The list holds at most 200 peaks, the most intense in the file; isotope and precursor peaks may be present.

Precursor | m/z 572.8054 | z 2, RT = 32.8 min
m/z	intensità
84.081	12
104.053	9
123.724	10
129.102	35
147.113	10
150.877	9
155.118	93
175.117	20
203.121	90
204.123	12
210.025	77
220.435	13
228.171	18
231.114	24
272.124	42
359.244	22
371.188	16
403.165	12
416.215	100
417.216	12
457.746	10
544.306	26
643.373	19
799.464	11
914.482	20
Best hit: VMDGVVKPGDK
Probability: 99%
PTMs: none
Formula: C49H85N13O16S
Precursor mass error: +0.4 ppm
Protein: Elongation factor 4 (lepA, Q97QK5)
Location: 221-231
Species: Streptococcus pneumoniae
Measured neutral mass: 1143.596 Da
Order taken from the database: V1-M2, P8-D10
Identified fragments: imm. K-17 (84.08), imm. M (104.05), y1-18 (129.10), y1 (147.11), a2 (203.12), a2 M+1 (204.12), internal VK (228.17), b2 (231.11), internal DGV (272.12), internal DGVV (371.19), b4 (403.17), y4 (416.22), y4 M+1 (417.22), y9^2 (457.75), y5 (544.31), y6 (643.37), y8 (799.46), y9 (914.48)

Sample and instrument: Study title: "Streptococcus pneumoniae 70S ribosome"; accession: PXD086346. Material from Streptococcus pneumoniae TIGR4 was analysed. Conditions of this sample: strain: TIGR4; material: purified 70S ribosome; extract: in-gel trypsin digest, three gel slices. The enzyme used for digestion was trypsin. Spectrometer: Q Exactive HF.